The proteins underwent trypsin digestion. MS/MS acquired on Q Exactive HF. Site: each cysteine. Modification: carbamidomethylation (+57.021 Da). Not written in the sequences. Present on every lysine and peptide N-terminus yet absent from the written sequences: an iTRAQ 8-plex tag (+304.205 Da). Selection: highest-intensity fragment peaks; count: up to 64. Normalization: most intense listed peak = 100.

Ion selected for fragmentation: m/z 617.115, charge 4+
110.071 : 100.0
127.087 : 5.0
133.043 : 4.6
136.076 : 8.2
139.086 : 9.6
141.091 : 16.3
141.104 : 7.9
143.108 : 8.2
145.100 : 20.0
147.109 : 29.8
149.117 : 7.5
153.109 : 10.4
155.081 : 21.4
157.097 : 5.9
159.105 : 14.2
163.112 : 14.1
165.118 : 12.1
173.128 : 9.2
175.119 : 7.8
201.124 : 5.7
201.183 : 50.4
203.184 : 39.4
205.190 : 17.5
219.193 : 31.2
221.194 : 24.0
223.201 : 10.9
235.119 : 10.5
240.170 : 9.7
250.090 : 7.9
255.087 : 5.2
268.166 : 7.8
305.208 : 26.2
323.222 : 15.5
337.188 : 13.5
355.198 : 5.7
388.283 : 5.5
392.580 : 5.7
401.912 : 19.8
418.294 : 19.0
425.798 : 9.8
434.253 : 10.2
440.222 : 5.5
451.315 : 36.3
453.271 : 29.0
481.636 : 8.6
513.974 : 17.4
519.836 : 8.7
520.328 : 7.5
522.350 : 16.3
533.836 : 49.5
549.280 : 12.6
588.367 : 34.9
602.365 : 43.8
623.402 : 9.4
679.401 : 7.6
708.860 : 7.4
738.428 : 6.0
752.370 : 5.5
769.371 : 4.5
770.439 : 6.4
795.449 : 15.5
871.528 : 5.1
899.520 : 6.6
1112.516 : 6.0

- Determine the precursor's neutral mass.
  2464.431 Da, from (m/z − 1.00728) × 4.

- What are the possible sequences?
  IKSEHPGLSIGDTAK
Reliability: 99%
Other contenders: n/a

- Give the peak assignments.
  451.32 = y1; 522.35 = y2; 623.40 = y3; 738.43 = y4; 795.45 = y5; 418.29 = b1; 425.80 = b2^2; 533.84 = b4^2; 602.37 = b5^2; 401.91 = b5^3; 679.40 = b7^2; 453.27 = b7^3; 268.17 = PGL internal; 355.20 = PGLS internal; 110.07 = Imm-H; 305.21 = tag ion

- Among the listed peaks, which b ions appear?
  b1, b2, b4, b5 and b7.

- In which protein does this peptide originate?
  High mobility group protein B2 (HMGB2, A0A452E6V0), residues 113 to 127 (shared; other genes: 1).

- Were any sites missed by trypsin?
  1 in total, after K2.

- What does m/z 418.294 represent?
  The signal at m/z 418.294 corresponds to b1, namely the first residue (I), charge 1+.